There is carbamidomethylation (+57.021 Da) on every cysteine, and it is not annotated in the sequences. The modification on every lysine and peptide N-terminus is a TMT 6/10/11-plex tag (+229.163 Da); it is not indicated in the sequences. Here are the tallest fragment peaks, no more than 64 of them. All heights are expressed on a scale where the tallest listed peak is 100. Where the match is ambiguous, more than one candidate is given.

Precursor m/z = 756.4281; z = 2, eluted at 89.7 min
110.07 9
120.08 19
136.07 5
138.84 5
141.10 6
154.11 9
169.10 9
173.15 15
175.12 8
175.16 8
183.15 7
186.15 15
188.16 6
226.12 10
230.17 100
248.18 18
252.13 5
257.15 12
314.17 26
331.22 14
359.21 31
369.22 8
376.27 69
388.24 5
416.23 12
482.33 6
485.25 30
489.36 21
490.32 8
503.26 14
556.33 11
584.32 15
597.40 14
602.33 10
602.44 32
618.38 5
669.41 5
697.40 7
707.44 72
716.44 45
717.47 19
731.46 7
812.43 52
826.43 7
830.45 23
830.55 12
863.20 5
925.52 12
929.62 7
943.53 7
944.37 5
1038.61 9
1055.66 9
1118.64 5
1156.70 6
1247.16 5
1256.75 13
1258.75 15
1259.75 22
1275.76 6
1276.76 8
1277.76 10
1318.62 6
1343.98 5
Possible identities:
1. EGS[Phospho]VLDILK - high, 99%
Mods: phosphorylation on S3
Formula: C59[13C]8H117N12[15N]2O22P
Matched intensity: 53%
Cleavages seen: 8 of 8
Ion assignments: whole tag (230.17), precursor-H3PO4++ (707.44), y1 (376.27), b6-H3PO4 (812.43), y3 (602.44), b1 (359.21), b3-H3PO4 (485.25), y2 (489.36), y4 (717.47), b4-H3PO4 (584.32), a1 (331.22), b2 (416.23), b7-H3PO4 (925.52), y5 (830.55), y8-H3PO4 (1055.66), b8-H3PO4 (1038.61), y6 (929.62), b5-H3PO4 (697.40), a2 (388.24)

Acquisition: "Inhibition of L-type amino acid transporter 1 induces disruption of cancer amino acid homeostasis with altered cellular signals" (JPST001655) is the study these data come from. Sample species: Homo sapiens. Recorded for this sample: material: biliary tract cancer cells; strain: KKU-100; time: 15 min; extract: Fe(III)-IMAC phosphopeptide enrichment. Proteins were digested with trypsin. Mass spectrometer: Q Exactive.